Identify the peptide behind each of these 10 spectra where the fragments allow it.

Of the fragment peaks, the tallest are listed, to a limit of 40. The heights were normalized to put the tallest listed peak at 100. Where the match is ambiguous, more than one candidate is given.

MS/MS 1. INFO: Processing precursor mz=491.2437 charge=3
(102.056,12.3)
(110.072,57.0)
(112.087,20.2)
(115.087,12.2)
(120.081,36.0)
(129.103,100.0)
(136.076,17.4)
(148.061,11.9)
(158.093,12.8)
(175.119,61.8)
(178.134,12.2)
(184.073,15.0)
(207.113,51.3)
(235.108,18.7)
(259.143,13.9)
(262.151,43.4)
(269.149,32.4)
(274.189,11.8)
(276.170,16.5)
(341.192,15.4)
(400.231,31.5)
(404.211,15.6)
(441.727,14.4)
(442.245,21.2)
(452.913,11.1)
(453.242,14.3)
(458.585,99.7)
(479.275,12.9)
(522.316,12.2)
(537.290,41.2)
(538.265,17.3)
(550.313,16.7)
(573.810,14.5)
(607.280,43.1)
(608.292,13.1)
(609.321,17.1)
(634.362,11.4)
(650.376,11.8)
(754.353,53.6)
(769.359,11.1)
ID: RAPPGAPTREPS[Phospho]R (95%); or RAPPGAPT[Phospho]REPSR (5%)
The site of the modification is ambiguous.
Annotation for the leading candidate: 102.056 (imm(E)); 112.087 (imm(R-NH3)); 158.093 (y1-NH3); 175.119 (y1); 341.192 (y3-H3PO4); 458.585 (precursor-H3PO4+++); 479.275 (b5); 522.316 (a6); 550.313 (b6); 573.810 (y11-H3PO4++); 609.321 (y12-H3PO4++)

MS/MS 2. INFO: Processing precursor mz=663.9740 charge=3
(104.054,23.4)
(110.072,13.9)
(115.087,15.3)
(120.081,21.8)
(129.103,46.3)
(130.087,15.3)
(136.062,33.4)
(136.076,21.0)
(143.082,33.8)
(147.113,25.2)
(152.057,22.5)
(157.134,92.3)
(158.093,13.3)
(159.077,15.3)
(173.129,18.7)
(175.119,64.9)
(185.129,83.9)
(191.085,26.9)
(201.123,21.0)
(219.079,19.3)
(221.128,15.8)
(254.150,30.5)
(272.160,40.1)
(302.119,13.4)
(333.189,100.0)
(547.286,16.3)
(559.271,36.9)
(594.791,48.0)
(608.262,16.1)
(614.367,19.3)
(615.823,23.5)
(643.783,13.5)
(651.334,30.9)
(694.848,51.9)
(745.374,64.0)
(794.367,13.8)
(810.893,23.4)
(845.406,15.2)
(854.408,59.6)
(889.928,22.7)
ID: LASMTSLAGS[Phospho]GSRGSVDSAR (35%); or LASMTSLAGSGSRGS[Phospho]VDSAR (35%); or LASMTSLAGSGS[Phospho]RGSVDSAR (30%)
The site of the modification is ambiguous.
Annotation for the leading candidate: 104.054 (imm(M)); 157.134 (a2); 158.093 (y1-NH3); 159.077 (int AS); 173.129 (int SL-CO); 175.119 (y1); 185.129 (b2); 191.085 (int SM-CO); 201.123 (int SL); 219.079 (int SM); 254.150 (b3-H2O); 272.160 (b3); 333.189 (y3); 547.286 (y5); 559.271 (y12-H3PO4++); 594.791 (y13-H3PO4++); 608.262 (y12++); 643.783 (y13++); 651.334 (y14-H3PO4++); 694.848 (y15-H3PO4++); 745.374 (y16-H3PO4++); 794.367 (y16++); 810.893 (y17-H3PO4++); 854.408 (y18-H3PO4++); 889.928 (y19-H3PO4++)

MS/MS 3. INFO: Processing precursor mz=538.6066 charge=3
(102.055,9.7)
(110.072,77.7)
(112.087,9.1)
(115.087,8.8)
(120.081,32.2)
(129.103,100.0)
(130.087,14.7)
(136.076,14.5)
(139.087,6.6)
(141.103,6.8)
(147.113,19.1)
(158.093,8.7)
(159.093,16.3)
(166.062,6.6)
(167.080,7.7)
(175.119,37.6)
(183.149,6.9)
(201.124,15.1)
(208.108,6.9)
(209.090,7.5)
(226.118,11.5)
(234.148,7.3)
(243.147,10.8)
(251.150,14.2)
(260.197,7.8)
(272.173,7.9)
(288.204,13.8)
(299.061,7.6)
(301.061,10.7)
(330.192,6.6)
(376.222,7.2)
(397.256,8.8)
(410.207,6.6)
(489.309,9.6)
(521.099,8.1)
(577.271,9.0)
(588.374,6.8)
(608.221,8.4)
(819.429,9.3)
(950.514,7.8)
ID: no peptide assigned

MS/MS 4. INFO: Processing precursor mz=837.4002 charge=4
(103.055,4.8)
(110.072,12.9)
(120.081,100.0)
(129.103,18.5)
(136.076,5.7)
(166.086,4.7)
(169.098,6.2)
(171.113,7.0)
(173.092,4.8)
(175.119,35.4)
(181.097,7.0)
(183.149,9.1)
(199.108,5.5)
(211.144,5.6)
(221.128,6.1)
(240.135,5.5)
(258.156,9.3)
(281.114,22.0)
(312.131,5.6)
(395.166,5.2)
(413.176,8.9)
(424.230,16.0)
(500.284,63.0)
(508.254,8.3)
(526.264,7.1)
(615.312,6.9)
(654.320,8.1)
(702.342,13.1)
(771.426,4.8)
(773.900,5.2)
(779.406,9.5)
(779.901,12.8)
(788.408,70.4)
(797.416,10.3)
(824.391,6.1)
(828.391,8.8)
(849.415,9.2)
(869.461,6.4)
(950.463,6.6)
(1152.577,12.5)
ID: no confident match

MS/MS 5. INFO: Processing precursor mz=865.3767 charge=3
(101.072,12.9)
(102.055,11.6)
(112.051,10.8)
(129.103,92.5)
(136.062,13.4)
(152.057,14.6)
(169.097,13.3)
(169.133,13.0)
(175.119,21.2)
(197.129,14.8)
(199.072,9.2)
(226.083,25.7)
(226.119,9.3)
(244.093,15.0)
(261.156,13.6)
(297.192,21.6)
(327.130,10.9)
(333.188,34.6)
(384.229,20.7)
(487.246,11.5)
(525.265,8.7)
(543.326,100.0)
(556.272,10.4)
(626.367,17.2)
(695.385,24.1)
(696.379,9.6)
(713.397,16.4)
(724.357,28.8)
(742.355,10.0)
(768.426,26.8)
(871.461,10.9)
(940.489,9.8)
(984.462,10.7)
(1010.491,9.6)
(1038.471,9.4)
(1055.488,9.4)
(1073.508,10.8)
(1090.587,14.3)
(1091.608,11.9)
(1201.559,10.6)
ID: no peptide assigned

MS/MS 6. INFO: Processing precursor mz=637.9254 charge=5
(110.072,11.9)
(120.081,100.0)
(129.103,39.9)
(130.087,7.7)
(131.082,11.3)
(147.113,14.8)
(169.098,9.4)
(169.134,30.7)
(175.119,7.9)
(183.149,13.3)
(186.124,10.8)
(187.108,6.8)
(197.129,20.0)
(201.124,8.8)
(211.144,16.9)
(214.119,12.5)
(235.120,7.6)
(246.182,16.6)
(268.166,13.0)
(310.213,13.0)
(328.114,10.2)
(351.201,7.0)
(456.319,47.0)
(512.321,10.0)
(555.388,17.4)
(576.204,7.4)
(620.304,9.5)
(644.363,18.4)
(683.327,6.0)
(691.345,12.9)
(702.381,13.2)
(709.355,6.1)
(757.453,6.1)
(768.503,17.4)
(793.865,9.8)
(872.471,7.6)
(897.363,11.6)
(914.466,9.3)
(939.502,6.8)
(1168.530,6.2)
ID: no peptide assigned

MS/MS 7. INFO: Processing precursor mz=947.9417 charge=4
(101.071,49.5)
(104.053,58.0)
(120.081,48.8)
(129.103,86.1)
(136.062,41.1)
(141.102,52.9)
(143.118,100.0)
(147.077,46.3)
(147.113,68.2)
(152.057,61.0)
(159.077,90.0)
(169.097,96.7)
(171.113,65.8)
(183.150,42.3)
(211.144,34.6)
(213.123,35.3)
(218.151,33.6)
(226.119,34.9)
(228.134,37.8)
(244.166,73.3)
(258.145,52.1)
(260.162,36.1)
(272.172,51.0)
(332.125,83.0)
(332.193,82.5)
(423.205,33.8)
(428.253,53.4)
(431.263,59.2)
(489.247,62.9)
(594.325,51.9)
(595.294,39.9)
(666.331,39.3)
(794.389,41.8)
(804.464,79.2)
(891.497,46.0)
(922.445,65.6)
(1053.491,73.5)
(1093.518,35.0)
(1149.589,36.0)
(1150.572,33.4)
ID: no confident match

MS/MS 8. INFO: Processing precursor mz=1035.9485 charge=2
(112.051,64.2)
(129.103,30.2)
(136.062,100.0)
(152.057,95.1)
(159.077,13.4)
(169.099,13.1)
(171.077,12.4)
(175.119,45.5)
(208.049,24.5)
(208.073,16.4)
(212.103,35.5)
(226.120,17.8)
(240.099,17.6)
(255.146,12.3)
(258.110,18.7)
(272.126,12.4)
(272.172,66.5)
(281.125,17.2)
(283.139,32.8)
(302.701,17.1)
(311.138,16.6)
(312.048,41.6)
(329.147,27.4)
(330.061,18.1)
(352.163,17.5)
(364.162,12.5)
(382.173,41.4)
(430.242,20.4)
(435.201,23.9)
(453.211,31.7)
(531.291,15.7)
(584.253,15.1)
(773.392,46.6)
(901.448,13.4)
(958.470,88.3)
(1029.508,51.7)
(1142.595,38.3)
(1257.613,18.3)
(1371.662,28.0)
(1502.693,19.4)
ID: TS[Phospho]SAAAMNDLAGQGGQTGTPR (45%); or TSS[Phospho]AAAMNDLAGQGGQTGTPR (40%); or T[Phospho]SSAAAMNDLAGQGGQTGTPR (15%)
The site of the modification is ambiguous.
Annotation for the leading candidate: 159.077 (int SA); 171.077 (b2-H3PO4); 175.119 (y1); 255.146 (y2-NH3); 258.110 (b3-H3PO4); 272.172 (y2); 329.147 (b4-H3PO4); 430.242 (y4); 531.291 (y5); 773.392 (y8); 901.448 (y9); 958.470 (y10); 1029.508 (y11); 1142.595 (y12); 1257.613 (y13); 1371.662 (y14); 1502.693 (y15)

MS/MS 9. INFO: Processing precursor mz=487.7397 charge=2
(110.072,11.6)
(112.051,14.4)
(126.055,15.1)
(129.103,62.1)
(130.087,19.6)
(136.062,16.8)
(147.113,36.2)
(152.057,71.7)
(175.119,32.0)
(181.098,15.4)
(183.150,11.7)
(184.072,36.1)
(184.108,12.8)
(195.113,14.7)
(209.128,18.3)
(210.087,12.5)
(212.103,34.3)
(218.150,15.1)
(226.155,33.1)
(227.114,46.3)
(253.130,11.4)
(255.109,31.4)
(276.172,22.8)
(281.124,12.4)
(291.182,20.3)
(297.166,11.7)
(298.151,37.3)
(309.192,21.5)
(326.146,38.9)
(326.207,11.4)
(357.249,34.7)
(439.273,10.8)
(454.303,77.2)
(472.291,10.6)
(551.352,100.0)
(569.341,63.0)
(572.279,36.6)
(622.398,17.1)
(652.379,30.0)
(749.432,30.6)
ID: QPAS[Phospho]GPLPK (99%)
Annotation: 129.103 (y1-H2O); 130.087 (y1-NH3); 147.113 (y1); 226.155 (y2-H2O); 297.166 (b3); 326.207 (y7-H3PO4++); 357.249 (y3); 454.303 (y4)

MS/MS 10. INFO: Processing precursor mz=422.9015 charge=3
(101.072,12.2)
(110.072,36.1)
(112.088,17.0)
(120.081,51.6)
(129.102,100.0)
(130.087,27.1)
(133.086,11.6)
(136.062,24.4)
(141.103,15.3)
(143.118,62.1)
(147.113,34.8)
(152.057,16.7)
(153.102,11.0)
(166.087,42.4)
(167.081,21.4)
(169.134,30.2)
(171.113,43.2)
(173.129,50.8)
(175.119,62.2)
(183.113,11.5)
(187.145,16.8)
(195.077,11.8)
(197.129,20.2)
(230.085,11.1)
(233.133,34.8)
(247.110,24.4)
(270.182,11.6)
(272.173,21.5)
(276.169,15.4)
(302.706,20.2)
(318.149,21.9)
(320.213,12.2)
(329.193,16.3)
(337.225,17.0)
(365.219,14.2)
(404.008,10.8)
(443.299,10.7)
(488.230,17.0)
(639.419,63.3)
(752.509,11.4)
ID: VAVM[Oxidation]LPVS[Phospho]VKK (99%)
Annotation: 129.102 (y1-H2O); 130.087 (y1-NH3); 143.118 (a2); 147.113 (y1); 153.102 (b2-H2O); 171.113 (b2); 270.182 (b3); 318.149 (int AVM[Oxidation]); 320.213 (y6-H3PO4++); 443.299 (y4-H3PO4); 639.419 (y6-H3PO4); 752.509 (y7-H3PO4)

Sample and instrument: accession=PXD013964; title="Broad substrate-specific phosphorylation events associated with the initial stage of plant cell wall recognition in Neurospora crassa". Sample: Neurospora crassa. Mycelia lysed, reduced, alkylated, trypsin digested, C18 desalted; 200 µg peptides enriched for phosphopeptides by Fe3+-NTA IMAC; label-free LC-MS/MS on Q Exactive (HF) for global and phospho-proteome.